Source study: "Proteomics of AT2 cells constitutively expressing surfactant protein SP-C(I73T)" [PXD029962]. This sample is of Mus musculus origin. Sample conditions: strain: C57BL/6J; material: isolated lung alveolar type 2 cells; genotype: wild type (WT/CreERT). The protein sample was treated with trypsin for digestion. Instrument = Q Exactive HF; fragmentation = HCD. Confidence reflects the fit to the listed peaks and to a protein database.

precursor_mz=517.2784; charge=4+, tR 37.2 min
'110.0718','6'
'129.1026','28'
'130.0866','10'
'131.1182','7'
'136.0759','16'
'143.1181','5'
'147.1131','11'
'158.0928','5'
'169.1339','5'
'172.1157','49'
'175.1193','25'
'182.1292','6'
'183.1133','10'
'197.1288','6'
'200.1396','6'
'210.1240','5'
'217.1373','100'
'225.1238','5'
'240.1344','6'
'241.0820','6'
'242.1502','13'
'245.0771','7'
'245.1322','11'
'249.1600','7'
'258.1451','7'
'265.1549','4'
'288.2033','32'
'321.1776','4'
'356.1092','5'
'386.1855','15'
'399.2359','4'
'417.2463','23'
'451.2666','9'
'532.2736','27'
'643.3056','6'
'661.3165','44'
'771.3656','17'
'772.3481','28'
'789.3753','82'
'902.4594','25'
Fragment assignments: 147.1131 y_1+ +K, 129.1026 y_1-H2O+, 130.0866 y_1-NH3+, 258.1451 y_2-NH3+, 210.1240 b_2-H2O+, 451.2666 b_4-H2O+, 200.1396 a_2+, 110.0718 Imm-H
Leading candidate: QVLQLQASHKESEEALQK [0.60]
Neutral mass: 2065.084 Da
Likely interfering peptide: MLQEDELR (2+, m/z 517.25): 175.1193 y_1+, 245.1322 b_2+, 288.2033 y_2+, 417.2463 y_3+, 532.2736 y_4+, 661.3165 y_5+, 789.3753 y_6+, 902.4594 y_7+